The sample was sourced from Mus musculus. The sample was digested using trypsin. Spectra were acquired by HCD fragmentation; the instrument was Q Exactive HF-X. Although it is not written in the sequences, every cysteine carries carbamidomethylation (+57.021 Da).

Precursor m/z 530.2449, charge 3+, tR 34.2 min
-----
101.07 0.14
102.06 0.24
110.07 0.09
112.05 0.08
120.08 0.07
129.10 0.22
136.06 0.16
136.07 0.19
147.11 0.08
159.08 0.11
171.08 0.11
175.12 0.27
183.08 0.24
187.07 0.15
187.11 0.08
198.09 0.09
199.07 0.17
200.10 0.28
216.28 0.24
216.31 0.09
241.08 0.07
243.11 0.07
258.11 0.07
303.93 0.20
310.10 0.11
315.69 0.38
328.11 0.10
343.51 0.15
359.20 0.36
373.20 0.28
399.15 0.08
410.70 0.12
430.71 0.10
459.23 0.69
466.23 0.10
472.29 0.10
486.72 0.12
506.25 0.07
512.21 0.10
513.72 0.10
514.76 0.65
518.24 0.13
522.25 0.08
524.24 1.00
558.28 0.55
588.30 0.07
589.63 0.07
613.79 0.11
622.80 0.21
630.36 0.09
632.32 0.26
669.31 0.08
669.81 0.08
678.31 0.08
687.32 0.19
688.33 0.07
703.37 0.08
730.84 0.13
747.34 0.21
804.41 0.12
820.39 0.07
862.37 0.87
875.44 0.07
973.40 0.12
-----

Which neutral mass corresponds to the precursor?
The neutral mass is 1587.713 Da, from (m/z − 1.00728) × 3.

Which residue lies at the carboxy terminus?
Arginine, symbol R.

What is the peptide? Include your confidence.
QSEESPADDGELRR (confident, 99%)

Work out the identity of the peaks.
a1 101.07
imm E 102.06
y1 175.12
b2-H2O 198.09
b2-NH3 199.07
y5++ 315.69
b3-NH3 328.11
y6++ 373.20
internal-PADD 399.15
y7++ 430.71
y8++ 466.23
y9-NH3++ 506.25
y9++ 514.76
prec-H2O+++ 524.24
y10++ 558.28
y11-H2O++ 613.79
y11++ 622.80
y5 630.36
y12-H2O++ 678.31
y12++ 687.32
y13++ 730.84
Probably co-isolated: AQDDCLPSR (2+, m/z 531.24): b2 200.10, y3 359.20, y4 472.29, y5 632.32, y6 747.34, y7 862.37